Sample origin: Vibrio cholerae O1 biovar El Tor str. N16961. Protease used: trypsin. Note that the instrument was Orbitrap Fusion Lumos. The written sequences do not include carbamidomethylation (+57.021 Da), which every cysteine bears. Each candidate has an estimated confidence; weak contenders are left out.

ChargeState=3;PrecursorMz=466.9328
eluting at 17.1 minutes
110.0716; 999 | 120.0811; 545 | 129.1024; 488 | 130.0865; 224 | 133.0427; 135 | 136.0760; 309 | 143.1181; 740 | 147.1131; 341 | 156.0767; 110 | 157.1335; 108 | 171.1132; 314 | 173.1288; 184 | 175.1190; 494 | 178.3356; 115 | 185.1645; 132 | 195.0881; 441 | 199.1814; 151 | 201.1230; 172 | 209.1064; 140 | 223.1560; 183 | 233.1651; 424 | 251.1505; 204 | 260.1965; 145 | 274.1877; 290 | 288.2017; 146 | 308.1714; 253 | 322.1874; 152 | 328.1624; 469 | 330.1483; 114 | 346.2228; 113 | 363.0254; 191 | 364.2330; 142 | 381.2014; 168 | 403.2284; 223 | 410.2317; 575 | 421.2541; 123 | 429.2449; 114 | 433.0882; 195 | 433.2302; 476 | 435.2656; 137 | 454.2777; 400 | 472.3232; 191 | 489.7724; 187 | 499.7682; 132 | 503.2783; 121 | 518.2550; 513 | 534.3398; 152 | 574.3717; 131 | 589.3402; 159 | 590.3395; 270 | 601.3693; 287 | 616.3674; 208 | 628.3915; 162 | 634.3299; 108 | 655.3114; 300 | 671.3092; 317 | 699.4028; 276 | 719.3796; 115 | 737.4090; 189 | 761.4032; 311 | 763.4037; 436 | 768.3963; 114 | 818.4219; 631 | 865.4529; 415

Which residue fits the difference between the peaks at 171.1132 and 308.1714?
It works out to 137.0582, which fits histidine (H) (residue mass 137.0589).

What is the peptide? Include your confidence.
VAHIIPLHDEVR, probability 99%

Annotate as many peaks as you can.
110.0716,immonium H
143.1181,a2
171.1132,b2
175.1190,y1
274.1877,y2
308.1714,b3
322.1874,internal AHI
328.1624,y5²⁺
364.2330,internal HII
403.2284,y3
410.2317,y10³⁺
421.2541,b4
433.2302,y7²⁺
489.7724,y8²⁺
518.2550,y4
534.3398,b5
655.3114,y5
768.3963,y6
865.4529,y7